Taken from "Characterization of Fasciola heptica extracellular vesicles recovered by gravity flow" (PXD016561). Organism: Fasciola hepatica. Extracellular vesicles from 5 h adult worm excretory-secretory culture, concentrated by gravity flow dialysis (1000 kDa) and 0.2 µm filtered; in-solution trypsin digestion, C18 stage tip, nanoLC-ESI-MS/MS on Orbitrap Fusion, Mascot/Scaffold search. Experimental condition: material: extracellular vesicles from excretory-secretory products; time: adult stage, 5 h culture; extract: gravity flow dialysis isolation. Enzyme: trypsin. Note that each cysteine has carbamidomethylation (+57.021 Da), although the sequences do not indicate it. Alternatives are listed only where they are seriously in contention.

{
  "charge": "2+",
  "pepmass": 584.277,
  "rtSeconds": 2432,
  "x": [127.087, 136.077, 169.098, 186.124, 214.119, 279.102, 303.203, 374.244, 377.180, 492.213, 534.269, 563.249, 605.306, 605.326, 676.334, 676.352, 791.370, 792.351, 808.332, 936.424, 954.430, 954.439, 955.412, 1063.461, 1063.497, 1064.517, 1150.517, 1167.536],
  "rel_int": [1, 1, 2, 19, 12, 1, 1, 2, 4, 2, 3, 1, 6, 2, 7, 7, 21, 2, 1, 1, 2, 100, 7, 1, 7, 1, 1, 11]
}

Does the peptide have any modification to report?
None.

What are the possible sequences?
NVYDAACAGVK (confidence 99%)

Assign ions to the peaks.
954.439 y9+
791.370 y8+
186.124 a2+
214.119 b2+
676.352 y7+
605.306 y6+
377.180 b3+
534.269 y5+
374.244 y4+
492.213 b4+
936.424 y9-H2O+
303.203 y3+
563.249 b5+
136.077 imm(Y)

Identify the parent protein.
Leucine aminopeptidase (A0A345G0S4), residues 84 to 94 (shared; other genes: 2).